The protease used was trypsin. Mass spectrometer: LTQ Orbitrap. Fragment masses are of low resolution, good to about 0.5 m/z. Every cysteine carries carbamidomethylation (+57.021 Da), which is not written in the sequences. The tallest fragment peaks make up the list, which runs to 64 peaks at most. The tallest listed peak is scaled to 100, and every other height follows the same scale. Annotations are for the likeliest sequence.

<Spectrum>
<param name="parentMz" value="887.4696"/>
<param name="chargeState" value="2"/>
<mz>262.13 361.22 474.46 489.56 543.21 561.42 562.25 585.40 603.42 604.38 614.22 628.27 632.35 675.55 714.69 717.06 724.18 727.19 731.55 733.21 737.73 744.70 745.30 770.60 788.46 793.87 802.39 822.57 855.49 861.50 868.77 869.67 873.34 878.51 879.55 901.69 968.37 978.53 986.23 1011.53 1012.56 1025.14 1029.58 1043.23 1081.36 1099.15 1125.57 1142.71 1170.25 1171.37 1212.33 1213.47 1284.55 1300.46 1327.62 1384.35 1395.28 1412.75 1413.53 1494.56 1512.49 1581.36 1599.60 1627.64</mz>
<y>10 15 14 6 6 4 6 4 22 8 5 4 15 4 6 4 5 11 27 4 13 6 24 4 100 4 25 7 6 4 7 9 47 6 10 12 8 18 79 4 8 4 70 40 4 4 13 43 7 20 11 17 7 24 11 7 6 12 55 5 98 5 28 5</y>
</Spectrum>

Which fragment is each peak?
262.13 [y2]; 361.22 [y3]; 474.46 [y4]; 603.42 [y5]; 731.55 [y6]; 788.46 [y7]; 901.69 [y8]; 1029.58 [y9]; 1142.71 [y10]; 1213.47 [y11]; 1284.55 [y12]; 802.39 [y15++]; 561.42 [b6]; 632.35 [b7]; 745.30 [b8]; 873.34 [b9]; 986.23 [b10]; 1043.23 [b11]; 1171.37 [b12]; 1300.46 [b13]; 1413.53 [b14]; 1512.49 [b15]; 1599.60 [b16]; 585.40 [y5-H2O]; 1011.53 [y9-H2O]; 1012.56 [y9-NH3]; 1125.57 [y10-NH3]; 543.21 [b6-H2O]; 614.22 [b7-H2O]; 727.19 [b8-H2O]; 855.49 [b9-H2O]; 968.37 [b10-H2O]; 1494.56 [b15-H2O]; 878.51 [prec-H2O++]; 604.38 [y5 13C]

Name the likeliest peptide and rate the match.
1) AVFGDAALQLGQELVSR, 99%

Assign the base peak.
The identity of the m/z 788.46 peak is y7: the last 7 residues (GQELVSR), charge 1+.

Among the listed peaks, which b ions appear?
b6, b7, b8, b9, b10, b11, b12, b13, b14, b15 and b16.

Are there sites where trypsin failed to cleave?
Zero missed sites.